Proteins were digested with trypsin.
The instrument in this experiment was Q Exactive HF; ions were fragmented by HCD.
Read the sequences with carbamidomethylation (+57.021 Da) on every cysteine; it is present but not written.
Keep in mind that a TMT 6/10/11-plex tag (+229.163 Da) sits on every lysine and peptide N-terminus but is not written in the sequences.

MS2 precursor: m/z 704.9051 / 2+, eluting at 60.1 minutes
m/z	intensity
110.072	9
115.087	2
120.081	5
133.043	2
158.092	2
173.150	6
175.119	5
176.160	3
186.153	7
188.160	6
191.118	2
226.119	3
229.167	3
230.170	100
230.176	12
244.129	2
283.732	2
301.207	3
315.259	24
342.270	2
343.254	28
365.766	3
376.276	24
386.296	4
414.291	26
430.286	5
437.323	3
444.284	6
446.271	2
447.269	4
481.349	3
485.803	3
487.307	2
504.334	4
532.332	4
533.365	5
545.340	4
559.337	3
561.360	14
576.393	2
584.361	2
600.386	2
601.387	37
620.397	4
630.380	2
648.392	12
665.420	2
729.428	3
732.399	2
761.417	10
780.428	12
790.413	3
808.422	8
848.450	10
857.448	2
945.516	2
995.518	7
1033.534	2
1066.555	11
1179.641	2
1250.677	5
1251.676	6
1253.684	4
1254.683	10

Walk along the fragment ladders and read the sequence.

A precursor at m/z 704.9051 with charge 2+ means a neutral mass of 1407.796 Da.

The y ladder begins at 19.018 (water plus a proton) and is read from the C-terminus:
y1 376.276: +357.258 = K(+229.16)
y2 504.334: +128.058 = Q
y3 601.387: +97.053 = P
y4 761.417: +160.030 = C(+57.02)
y5 848.450: +87.033 = S
y6 995.518: +147.068 = F
y7 1066.555: +71.037 = A
Step from the last y ion to MH+: 342.25 = L/I with the terminal +229.16

b ladder as read from the N-terminus, with a proton (1.007) as the base:
b1 343.254: +342.247 = L/I with the terminal +229.16
b2 414.291: +71.037 = A
b3 561.360: +147.069 = F
b4 648.392: +87.032 = S
b5 808.422: +160.030 = C(+57.02)
b7 1033.534: +225.112 = maybe P + Q; order not shown
Subtracting water and the last b ion from MH+: 357.26 = K(+229.16)

Sequence matched: IAFSCPQK (theoretical mass 1407.795 Da). Caveat: nothing in these steps tells L from I.

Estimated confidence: 99%
Fragment ions: imm F = 120.08, imm C(cam) = 133.04, int. PQ = 226.12, intact tag = 230.17, a_1 = 315.26, b_1 = 343.25, y_1 = 376.28, a_2 = 386.30, b_2 = 414.29, y_2-NH3 = 487.31, y_2 = 504.33, a_3 = 533.37, b_3 = 561.36, y_3-NH3 = 584.36, y_3 = 601.39, a_4 = 620.40, b_4-H2O = 630.38, b_4 = 648.39, y_4 = 761.42, a_5 = 780.43, b_5-H2O = 790.41, b_5 = 808.42, y_5 = 848.45, y_6 = 995.52, b_7 = 1033.53, y_7 = 1066.56